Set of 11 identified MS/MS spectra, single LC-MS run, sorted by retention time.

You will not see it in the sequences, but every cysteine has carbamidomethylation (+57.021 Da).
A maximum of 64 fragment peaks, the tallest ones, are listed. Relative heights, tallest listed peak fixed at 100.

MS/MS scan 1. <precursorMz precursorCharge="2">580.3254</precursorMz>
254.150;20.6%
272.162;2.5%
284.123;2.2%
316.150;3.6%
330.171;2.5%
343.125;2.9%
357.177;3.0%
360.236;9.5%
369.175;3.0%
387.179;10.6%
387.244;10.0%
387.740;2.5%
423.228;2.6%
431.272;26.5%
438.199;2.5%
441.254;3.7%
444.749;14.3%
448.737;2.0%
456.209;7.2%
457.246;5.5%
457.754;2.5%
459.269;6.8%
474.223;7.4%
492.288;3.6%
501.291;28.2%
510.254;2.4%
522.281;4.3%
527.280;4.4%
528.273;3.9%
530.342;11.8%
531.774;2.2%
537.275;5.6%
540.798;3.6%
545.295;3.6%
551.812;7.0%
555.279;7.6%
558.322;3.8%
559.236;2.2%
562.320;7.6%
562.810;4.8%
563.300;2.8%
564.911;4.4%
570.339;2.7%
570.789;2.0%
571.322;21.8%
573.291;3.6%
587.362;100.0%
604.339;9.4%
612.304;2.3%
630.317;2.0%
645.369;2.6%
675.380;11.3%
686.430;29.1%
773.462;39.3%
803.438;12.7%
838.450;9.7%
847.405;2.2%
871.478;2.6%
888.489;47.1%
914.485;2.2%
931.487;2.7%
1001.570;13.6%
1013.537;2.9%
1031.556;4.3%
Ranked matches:
* GTLDSVGVAGRK: 99%
Modified residues: none
Precursor mass error: +0.5 ppm
Cleavages seen: 10 of 11
From protein: Small ribosomal subunit protein uS12 (rpsL, Q1D779)
Residues whose order the peaks leave open: G10-R11
Explained peaks: 360.24 y3 +GRK | 431.27 y4 +A | 530.34 y5 +V | 587.36 y6 +G | 686.43 y7 +V | 773.46 y8 +S | 888.49 y9 +D | 444.75 y9^2+ | 1001.57 y10 +L | 501.29 y10^2+ | 551.81 y11^2+ +T | 272.16 b3 +GTL | 474.22 b5 +DS | 573.29 b6 +V | 1013.54 b11 | 570.34 y6-NH3 | 492.29 y10-H2O^2+ | 254.15 b3-H2O | 369.18 b4-H2O | 456.21 b5-H2O | 555.28 b6-H2O | 612.30 b7-H2O | 545.30 a6 | 571.32 parent-H2O^2+ | 316.15 internal LDS

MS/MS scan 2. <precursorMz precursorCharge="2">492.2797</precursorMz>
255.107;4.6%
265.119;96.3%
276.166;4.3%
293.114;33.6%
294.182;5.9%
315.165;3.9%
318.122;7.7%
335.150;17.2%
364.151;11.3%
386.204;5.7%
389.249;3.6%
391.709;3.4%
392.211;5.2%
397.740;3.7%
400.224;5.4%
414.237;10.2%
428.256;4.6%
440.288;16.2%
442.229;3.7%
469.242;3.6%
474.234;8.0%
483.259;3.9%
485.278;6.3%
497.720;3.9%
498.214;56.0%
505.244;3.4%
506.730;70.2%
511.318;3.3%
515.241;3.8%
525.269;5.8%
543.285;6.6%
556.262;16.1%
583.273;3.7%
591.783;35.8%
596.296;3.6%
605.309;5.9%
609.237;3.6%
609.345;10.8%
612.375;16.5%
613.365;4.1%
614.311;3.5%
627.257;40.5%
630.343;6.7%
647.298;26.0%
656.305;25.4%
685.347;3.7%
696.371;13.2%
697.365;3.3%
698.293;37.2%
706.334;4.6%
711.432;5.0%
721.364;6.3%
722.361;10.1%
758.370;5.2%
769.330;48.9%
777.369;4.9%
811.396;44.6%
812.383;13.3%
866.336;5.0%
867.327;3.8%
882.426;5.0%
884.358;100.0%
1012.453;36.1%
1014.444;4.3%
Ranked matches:
* GNTVTAPPVK: 90%
Modified residues: none
Precursor mass error: +0.1 ppm
Cleavages seen: 4 of 9
From protein: Methionyl-tRNA formyltransferase (fmt, Q1DCG7)
Residues whose order the peaks leave open: G1-T3, P7-K10
Explained peaks: 440.29 y4 | 511.32 y5 +A | 612.38 y6 +T | 711.43 y7 +V | 397.74 y8-H2O^2+ | 255.11 b3-H2O | 721.36 b8-NH3

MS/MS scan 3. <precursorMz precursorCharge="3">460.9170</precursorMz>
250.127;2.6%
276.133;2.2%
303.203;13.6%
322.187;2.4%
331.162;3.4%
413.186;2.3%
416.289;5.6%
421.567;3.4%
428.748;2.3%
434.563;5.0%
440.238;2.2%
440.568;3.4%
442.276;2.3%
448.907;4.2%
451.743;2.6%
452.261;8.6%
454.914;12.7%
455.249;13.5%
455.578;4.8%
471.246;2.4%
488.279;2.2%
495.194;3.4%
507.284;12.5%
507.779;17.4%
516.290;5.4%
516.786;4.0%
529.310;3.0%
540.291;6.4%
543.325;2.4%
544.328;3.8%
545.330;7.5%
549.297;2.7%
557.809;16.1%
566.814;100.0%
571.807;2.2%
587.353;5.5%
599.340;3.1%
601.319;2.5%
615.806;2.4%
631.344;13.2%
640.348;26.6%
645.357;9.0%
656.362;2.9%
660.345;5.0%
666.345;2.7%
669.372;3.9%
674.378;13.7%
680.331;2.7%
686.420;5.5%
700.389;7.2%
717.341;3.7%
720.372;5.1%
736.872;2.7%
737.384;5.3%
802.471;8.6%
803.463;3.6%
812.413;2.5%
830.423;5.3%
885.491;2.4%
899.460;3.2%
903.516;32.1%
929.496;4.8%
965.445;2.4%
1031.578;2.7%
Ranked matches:
* TFTQTKEELVGK: 99%
Modified residues: none
Precursor mass error: -0.3 ppm
Cleavages seen: 9 of 11
From protein: Class II aldolase/adducin domain protein (MXAN_6732, Q1CXM4)
Residues whose order the peaks leave open: V10-K12
Explained peaks: 303.20 y3 +VGK | 416.29 y4 +L | 545.33 y5 +E | 674.38 y6 +E | 802.47 y7 +K | 903.52 y8 +T | 452.26 y8^2+ | 1031.58 y9 +Q | 516.29 y9^2+ | 566.81 y10^2+ +T | 640.35 y11^2+ +F | 965.45 b8 | 656.36 y6-H2O | 507.28 y9-H2O^2+ | 507.78 y9-NH3^2+ | 557.81 y10-H2O^2+ | 631.34 y11-H2O^2+ | 454.91 parent-H2O^3+ | 455.25 parent-NH3^3+ | 331.16 internal TQT | 471.25 internal EELV

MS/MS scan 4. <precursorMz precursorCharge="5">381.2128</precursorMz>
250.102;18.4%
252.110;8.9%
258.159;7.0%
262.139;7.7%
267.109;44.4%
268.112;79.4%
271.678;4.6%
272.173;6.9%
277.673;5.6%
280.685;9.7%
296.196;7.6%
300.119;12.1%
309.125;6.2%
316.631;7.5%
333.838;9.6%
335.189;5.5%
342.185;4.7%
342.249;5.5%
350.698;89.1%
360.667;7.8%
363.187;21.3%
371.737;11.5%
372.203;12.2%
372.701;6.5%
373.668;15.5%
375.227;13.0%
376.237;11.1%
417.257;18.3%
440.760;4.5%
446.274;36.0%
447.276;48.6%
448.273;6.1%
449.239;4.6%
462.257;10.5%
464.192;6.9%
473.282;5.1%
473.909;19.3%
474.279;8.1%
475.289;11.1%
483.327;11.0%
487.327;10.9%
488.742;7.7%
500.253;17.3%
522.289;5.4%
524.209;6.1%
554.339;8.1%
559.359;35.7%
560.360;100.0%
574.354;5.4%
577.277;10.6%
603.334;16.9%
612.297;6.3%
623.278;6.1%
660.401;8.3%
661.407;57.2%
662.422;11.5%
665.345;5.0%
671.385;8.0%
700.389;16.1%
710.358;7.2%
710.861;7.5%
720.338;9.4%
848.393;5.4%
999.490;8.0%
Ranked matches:
* LLKGAPVSHPSDPWNKR: 90%
Modified residues: none
Precursor mass error: +0.2 ppm
Cleavages seen: 6 of 16
From protein: NADH-quinone oxidoreductase subunit I (nuoI, Q1D8T0)
Residues whose order the peaks leave open: L1-A5, P6-V7, S8-H9, P10-D12, N15-R17
Explained peaks: 417.26 y3 +NKR | 603.33 y4 +W | 700.39 y5 +P | 350.70 y5^2+ | 999.49 y8 +PSD | 500.25 y8^2+ | 333.84 y8^3+ | 612.30 y10^2+ +SH | 710.36 y12^2+ +PV | 473.91 y12^3+ | 483.33 b5 | 342.19 y5-NH3^2+ | 662.42 b7-NH3 | 375.23 b8-NH3^2+ | 300.12 internal PSD | 710.86 y12^2+ iso1

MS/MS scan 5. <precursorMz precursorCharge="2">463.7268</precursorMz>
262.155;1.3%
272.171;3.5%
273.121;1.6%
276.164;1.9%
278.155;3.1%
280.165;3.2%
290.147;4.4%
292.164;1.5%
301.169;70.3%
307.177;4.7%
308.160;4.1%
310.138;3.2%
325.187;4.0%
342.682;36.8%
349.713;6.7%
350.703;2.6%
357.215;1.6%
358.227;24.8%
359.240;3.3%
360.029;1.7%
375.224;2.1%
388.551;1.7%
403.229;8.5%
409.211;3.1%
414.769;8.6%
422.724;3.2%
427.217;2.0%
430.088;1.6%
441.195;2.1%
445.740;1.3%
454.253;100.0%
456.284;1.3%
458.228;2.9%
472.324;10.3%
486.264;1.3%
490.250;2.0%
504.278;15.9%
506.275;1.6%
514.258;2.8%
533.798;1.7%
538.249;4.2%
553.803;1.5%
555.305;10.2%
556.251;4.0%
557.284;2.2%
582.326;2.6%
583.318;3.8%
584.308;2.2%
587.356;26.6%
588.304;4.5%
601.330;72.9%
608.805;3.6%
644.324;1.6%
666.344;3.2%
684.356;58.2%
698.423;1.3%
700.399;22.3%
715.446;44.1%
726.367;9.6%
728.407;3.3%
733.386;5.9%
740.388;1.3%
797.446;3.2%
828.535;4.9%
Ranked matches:
* AEGNPWPR: 85%
* something else: 15%
Modified residues: none
Precursor mass error: -1.7 ppm
Cleavages seen: 3 of 7
From protein: Glutamate synthase, small subunit (MXAN_3918, Q1D5H5)
Residues whose order the peaks leave open: A1-E2, G3-N4, P5-W6, P7-R8
Explained peaks: 272.17 y2 +PR | 555.31 y4 +PW | 278.16 y4^2+ | 726.37 y6 +GN
Likely also present: QPVPTLDR/2 at m/z 463.26, with 290.15 y2 | 325.19 b3 | 403.23 y3 | 504.28 y4 | 601.33 y5 | 700.40 y6 | 797.45 y7

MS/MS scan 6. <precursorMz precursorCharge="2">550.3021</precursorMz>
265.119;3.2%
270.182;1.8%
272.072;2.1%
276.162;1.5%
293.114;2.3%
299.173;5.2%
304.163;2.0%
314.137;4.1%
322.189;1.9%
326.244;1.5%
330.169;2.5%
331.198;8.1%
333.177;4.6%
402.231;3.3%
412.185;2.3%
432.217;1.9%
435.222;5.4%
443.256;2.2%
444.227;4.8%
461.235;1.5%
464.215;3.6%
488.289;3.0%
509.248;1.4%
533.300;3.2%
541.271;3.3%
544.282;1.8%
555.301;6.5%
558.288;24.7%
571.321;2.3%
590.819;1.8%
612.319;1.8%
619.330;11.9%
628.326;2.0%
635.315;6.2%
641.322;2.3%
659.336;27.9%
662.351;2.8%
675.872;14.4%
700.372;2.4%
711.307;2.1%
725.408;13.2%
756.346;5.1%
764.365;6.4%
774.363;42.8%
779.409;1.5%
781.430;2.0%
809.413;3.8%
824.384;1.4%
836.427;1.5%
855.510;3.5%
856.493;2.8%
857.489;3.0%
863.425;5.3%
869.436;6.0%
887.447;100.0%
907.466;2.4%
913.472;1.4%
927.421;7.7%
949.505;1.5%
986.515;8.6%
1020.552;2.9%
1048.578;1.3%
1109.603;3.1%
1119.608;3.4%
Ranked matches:
* LVIDTPQGEK: 99%
Modified residues: none
Precursor mass error: -2.2 ppm
Cleavages seen: 7 of 9
From protein: Aspartyl/glutamyl-tRNA(Asn/Gln) amidotransferase subunit B (gatB, Q1DCA2)
Residues whose order the peaks leave open: G8-K10
Explained peaks: 333.18 y3 +GEK | 461.24 y4 +Q | 558.29 y5 +P | 659.34 y6 +T | 330.17 y6^2+ | 774.36 y7 +D | 887.45 y8 +I | 444.23 y8^2+ | 986.52 y9 +V | 326.24 b3 +LVI | 641.32 y6-H2O | 756.35 y7-H2O | 869.44 y8-H2O | 435.22 y8-H2O^2+ | 314.14 internal DTP | 412.19 internal PQGE
Likely also present: AQVLGAPERVPEAPSK/3 at m/z 550.31, with 299.17 b3 | 331.20 y3 | 402.23 y4 | 628.33 y6

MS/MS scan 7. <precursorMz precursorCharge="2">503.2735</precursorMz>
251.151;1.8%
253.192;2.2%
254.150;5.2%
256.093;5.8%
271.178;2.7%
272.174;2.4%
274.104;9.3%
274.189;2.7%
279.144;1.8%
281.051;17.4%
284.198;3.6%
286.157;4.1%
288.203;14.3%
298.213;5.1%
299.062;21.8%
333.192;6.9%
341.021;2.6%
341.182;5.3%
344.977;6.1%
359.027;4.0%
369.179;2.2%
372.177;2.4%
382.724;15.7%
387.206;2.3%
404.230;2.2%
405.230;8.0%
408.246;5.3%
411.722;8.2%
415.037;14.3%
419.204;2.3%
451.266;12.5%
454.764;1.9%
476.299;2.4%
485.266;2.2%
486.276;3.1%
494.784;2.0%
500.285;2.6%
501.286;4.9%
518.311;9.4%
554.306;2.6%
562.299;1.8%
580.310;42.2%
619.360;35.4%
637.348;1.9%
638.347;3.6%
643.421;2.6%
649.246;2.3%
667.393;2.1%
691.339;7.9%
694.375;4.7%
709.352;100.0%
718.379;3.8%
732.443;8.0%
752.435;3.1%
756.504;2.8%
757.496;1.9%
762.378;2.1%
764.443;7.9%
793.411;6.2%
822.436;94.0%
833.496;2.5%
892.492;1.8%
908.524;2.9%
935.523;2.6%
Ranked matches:
* GDTLTLMVR: 99%
Modified residues: none
Precursor mass error: -0.0 ppm
Cleavages seen: 6 of 8
From protein: Oxidoreductase, short chain dehydrogenase/reductase family (MXAN_3746, Q1D5Z5)
Residues whose order the peaks leave open: G1-D2, V8-R9
Explained peaks: 274.19 y2 +VR | 405.23 y3 +M | 518.31 y4 +L | 619.36 y5 +T | 732.44 y6 +L | 833.50 y7 +T | 274.10 b3 +GDT | 501.29 y4-NH3 | 251.15 y4-NH3^2+ | 408.25 y7-H2O^2+ | 256.09 b3-H2O | 369.18 b4-H2O

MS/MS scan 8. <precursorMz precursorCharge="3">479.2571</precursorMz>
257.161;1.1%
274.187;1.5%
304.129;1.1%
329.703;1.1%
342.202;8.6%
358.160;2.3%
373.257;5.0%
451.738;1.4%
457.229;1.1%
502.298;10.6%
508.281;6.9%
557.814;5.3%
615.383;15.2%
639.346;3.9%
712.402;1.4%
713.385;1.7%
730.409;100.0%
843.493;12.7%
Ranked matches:
* GTYVLEDVLRDR: 90%
Modified residues: none
Precursor mass error: +1.9 ppm
Cleavages seen: 5 of 11
From protein: Polyketide synthase type I (MXAN_3619, Q1D6B7)
Residues whose order the peaks leave open: G1-T2, E6-D7, V8-R12
Explained peaks: 329.70 y5^2+ | 451.74 y7^2+ +ED | 508.28 y8^2+ +L | 557.81 y9^2+ +V | 639.35 y10^2+ +Y | 304.13 b3-H2O
Likely also present: LIDLEVVR/2 at m/z 478.79, with 274.19 y2 | 342.20 b3 | 373.26 y3 | 502.30 y4 | 615.38 y5 | 730.41 y6 | 843.49 y7

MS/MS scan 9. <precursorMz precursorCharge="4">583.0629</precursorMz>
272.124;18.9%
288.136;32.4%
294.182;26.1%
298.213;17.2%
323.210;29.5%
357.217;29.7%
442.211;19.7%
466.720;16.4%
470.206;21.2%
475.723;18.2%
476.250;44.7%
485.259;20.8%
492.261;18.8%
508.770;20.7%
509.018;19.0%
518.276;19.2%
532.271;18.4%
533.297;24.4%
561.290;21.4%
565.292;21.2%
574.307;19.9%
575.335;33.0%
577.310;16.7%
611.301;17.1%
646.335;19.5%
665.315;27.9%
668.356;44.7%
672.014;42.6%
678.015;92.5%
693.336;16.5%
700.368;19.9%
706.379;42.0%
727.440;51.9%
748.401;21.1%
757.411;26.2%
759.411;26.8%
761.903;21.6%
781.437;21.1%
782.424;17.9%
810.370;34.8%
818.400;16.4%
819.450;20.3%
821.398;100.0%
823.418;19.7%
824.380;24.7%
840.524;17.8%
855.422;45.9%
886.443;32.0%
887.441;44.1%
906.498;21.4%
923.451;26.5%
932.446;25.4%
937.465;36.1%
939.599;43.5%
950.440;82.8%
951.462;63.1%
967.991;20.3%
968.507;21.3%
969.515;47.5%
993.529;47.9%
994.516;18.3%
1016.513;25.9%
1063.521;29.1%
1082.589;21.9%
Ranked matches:
* IALPPKPEVYGTIEGVM[+15.9949]SHFK: 99%
Modified residues: oxidation on M17
Precursor mass error: +1.6 ppm
Cleavages seen: 10 of 20
From protein: NADH-quinone oxidoreductase subunit D (nuoD, Q1D8S7)
Residues whose order the peaks leave open: I1-L3, P5-K6, P7-Y10, G11-T12, G15-V16, S18-H19, F20-K21
Explained peaks: 294.18 y2 +FK | 518.28 y4 +SH | 665.32 y5 +M[+15.9949] | 821.40 y7 +GV | 950.44 y8 +E | 475.72 y8^2+ | 1063.52 y9 +I | 532.27 y9^2+ | 611.30 y11^2+ +GT | 855.42 y15^2+ | 967.99 y17^2+ +PK | 1016.51 y18^2+ +P | 678.02 y18^3+ | 298.21 b3 +IAL | 906.50 b17^2+ | 886.44 y8-CH4SO | 932.45 y8-H2O | 466.72 y8-H2O^2+ | 823.42 y15-CH4SO^2+ | 323.21 internal PPK

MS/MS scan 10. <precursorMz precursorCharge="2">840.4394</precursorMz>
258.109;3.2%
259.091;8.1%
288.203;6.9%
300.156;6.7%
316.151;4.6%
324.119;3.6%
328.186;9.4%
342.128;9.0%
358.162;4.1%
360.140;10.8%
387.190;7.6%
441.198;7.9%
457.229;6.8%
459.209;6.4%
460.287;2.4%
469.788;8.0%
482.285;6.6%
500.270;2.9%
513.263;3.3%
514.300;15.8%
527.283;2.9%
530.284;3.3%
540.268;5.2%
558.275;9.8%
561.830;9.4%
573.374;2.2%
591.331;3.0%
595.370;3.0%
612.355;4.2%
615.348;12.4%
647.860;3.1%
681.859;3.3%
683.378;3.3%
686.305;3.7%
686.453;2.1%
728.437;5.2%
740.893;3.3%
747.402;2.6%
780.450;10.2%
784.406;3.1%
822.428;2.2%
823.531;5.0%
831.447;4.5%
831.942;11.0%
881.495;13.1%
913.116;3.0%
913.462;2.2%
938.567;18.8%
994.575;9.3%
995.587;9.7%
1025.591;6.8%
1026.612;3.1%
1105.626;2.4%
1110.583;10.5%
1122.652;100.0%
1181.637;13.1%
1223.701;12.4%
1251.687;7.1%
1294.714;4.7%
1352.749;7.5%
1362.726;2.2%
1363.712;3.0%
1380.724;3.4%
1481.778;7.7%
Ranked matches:
* DALEQELTGQIGHLR: 98%
Modified residues: none
Precursor mass error: +0.2 ppm
Cleavages seen: 9 of 14
From protein: Adventurous-gliding motility protein Z (aglZ, Q1D823)
Residues whose order the peaks leave open: D1-A2, Q5-E6, G9-Q10, G12-H13, L14-R15
Explained peaks: 288.20 y2 +LR | 482.29 y4 +GH | 595.37 y5 +I | 780.45 y7 +GQ | 881.50 y8 +T | 994.58 y9 +L | 1251.69 y11 +QE | 1380.72 y12 +E | 747.40 y13^2+ +L | 300.16 b3 +DAL | 686.31 b6 +EQE | 1105.63 y10-H2O | 1362.73 y12-H2O | 1363.71 y12-NH3 | 681.86 y12-H2O^2+ | 831.45 parent-H2O^2+ | 995.59 y9 iso1
Likely also present: VVEETPSPILTPELR/2 at m/z 840.46, with 328.19 b3 | 457.23 b4 | 514.30 y4 | 558.28 b5 | 615.35 y5 | 728.44 y6 | 938.57 y8 | 1122.65 y10 | 1223.70 y11 | 1352.75 y12 | 1481.78 y13

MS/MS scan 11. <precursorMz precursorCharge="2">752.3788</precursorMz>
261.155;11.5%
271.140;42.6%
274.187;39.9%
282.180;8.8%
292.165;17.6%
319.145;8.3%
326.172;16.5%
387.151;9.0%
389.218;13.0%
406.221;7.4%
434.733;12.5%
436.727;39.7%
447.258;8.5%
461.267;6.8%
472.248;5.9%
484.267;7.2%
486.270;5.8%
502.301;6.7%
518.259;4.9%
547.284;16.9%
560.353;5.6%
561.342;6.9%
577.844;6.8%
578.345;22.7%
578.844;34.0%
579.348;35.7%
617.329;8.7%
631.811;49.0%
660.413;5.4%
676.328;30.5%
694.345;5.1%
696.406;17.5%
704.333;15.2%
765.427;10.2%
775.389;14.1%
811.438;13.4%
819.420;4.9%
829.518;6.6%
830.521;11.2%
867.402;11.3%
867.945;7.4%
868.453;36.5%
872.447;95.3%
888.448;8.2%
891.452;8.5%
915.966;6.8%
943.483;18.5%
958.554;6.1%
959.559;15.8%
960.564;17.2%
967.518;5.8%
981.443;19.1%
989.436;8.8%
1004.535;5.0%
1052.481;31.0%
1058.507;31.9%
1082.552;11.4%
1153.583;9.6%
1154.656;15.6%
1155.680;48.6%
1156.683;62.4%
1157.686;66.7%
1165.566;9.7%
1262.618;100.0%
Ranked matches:
* LQPLANYWEDVR: 90%
Modified residues: none
Precursor mass error: -5.8 ppm
Cleavages seen: 9 of 11
From protein: Pyruvate carboxylase (pyc, Q1D5L2)
Residues whose order the peaks leave open: L1-Q2, V11-R12
Explained peaks: 274.19 y2 +VR | 389.22 y3 +D | 518.26 y4 +E | 704.33 y5 +W | 867.40 y6 +Y | 981.44 y7 +N | 1052.48 y8 +A | 1165.57 y9 +L | 1262.62 y10 +P | 631.81 y10^2+ | 282.18 internal PLA
Likely also present: MVPPPPPPLDGVDAPVESVDAR/3 at m/z 752.38, with 547.28 y5 | 676.33 y6 | 872.45 y8 | 943.48 y9 | 1058.51 y10

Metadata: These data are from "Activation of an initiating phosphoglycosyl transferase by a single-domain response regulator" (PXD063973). The sample analysed here came from Myxococcus xanthus DK 1622. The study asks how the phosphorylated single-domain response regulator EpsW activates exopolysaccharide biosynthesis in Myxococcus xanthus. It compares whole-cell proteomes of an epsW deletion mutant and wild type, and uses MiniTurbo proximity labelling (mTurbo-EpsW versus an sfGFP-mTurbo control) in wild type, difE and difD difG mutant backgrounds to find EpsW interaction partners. Cells grown exponentially in 1% CTT broth; whole-cell SLS lysis, trypsin digest and DIA, or biotin labelling, streptavidin pull-down and on-bead digest with DDA; nanoLC C18, Orbitrap Exploris 480, HCD. Conditions of this sample: strain: DK1622 background; material: cells. Digestion enzyme: trypsin. Setup: Orbitrap Exploris 480, HCD.